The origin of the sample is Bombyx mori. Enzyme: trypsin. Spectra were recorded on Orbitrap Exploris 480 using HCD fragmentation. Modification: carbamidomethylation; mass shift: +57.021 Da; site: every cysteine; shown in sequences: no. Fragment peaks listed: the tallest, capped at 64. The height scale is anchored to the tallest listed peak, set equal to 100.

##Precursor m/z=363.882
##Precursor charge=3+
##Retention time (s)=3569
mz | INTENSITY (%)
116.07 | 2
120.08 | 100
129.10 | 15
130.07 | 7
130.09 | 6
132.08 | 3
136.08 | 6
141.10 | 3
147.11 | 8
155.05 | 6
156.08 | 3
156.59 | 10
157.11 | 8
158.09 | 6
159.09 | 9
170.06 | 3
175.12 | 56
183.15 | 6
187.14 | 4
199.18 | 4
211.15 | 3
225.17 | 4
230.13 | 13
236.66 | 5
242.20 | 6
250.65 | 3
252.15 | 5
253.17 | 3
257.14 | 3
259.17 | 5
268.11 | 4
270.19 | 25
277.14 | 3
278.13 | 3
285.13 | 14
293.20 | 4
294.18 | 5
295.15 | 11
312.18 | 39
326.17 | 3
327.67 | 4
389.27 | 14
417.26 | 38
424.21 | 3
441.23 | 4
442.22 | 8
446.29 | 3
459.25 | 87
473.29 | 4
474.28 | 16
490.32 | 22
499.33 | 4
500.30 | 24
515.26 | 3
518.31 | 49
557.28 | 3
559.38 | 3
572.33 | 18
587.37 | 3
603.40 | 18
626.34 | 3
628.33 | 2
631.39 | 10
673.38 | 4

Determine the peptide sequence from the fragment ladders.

The precursor at m/z 363.882 with charge 3+ has a neutral mass of 1088.624 Da.

y series | from C-terminus | start H2O + H+ (19.018):
y1 175.12: +156.10 = R
y2 312.18: +137.06 = H
y3 459.25: +147.07 = F
y4 572.33: +113.08 = L/I
y5 673.38: +101.05 = T
What remains between the final y ion and the whole peptide (MH+)? 416.25 = unidentified residues

We read the b series from the N-terminus, starting from a proton (1.007):
b2 270.19: +269.18 = a gap that fits L/I + R (order open)
b3 417.26: +147.07 = F
b4 518.31: +101.05 = T
b5 631.39: +113.08 = L/I
The gap from the last b ion to the whole peptide (MH+, less water) is 440.23, which corresponds to unidentified residues

Result: [gap 269.18]FTLFHR, incomplete where a mass is shown. L = Leu or Ile.

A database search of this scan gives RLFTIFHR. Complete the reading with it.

269.18: RL, 269.185 by calculation
Whole peptide: calculated 1088.624 Da, measured 1088.624.

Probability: 0.99
Interpreted peaks:
  120.08 Imm-F
  156.59 y2^2
  157.11 y1-H2O
  158.09 y1-NH3
  175.12 y1
  230.13 y3^2
  242.20 a2
  250.65 b4-H2O^2
  253.17 b2-NH3
  257.14 internal-FH-CO
  270.19 b2
  285.13 internal-FH
  295.15 y2-NH3
  312.18 y2
  389.27 a3
  417.26 b3
  442.22 y3-NH3
  459.25 y3
  490.32 a4
  500.30 b4-H2O
  518.31 b4
  572.33 y4
  603.40 a5
  631.39 b5
  673.38 y5